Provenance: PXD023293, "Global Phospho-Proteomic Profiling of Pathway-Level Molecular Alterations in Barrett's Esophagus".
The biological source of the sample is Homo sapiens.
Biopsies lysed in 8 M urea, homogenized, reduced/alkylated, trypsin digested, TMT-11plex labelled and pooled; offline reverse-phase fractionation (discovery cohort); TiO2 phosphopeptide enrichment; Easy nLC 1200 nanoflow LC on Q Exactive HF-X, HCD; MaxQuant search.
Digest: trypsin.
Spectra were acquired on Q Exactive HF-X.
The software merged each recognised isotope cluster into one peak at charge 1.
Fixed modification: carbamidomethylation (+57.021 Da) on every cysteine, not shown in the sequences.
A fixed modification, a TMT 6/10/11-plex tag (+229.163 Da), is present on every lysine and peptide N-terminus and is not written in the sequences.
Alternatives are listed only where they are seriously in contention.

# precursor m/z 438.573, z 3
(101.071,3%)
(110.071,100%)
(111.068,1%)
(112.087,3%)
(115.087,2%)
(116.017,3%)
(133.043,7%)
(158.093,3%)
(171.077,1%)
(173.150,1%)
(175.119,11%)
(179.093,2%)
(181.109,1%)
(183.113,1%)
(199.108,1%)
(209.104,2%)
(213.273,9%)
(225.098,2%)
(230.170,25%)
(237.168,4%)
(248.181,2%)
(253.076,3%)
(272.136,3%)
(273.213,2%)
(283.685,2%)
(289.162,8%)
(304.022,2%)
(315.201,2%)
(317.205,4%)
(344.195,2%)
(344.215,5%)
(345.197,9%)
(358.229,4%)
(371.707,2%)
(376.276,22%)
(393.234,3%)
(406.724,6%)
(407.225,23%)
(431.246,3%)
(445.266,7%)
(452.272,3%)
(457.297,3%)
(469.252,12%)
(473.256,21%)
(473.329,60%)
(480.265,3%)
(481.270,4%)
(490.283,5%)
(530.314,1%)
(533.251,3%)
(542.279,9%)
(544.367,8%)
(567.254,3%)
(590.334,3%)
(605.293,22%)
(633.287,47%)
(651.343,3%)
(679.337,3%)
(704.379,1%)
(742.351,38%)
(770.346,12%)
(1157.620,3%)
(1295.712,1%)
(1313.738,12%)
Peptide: GGECHAPK
Probability: 0.98
Modifications: only the fixed ones; Chemical formula: C50[13C]8H94N14[15N]2O16S; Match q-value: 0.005; Protein's organism: Homo sapiens
Identified fragments:
- immonium H, 110.071
- immonium C(cam), 133.043
- internal-HA-CO, 181.109
- internal-HA, 209.104
- cleaved tag, 230.170
- y2++, 237.168
- b2, 344.215
- y1, 376.276
- a3, 445.266
- b3, 473.256
- y2, 473.329
- y3, 544.367
- a4, 605.293
- b4, 633.287
- a5, 742.351
- b5, 770.346